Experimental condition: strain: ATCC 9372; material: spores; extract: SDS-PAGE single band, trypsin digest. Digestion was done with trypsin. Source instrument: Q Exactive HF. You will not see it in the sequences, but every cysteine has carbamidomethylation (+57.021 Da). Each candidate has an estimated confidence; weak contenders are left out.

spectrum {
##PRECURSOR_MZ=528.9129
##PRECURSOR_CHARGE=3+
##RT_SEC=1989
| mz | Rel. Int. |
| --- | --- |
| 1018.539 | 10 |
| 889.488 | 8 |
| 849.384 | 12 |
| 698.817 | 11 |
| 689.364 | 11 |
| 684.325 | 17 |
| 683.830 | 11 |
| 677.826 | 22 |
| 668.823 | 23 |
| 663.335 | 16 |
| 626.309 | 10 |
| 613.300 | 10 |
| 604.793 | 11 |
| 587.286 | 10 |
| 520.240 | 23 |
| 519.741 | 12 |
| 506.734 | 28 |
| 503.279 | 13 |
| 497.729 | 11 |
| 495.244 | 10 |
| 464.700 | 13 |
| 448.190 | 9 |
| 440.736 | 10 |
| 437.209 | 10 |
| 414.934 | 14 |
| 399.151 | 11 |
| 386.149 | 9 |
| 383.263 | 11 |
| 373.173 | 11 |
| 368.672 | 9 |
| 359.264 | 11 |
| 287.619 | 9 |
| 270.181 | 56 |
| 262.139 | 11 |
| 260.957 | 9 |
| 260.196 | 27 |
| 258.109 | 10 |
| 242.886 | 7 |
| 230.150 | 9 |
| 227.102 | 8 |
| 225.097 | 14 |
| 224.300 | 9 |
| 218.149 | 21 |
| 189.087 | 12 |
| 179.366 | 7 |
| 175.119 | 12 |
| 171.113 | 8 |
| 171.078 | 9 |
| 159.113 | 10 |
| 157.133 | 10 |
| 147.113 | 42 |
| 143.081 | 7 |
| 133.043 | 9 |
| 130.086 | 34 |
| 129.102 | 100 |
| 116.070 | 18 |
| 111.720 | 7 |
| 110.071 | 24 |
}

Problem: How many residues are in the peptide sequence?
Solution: 13 residues in total.

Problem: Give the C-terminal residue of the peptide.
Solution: Lysine, i.e. K.

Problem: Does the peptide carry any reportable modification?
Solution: No, none.

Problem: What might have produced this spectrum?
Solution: STSHSVHCWLQDK [0.99]

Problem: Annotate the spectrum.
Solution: 129.102: y1-H2O, 147.113: y1, 130.086: y1-NH3, 110.071: imm(H), 503.279: y4, 849.384: y6, 189.087: b2, 262.139: y2, 373.173: y3-NH3, 698.817: y11^2, 689.364: y5, 437.209: y10^3, 258.109: b3-H2O, 133.043: imm(C(cam)), 171.078: b2-H2O, 368.672: b7^2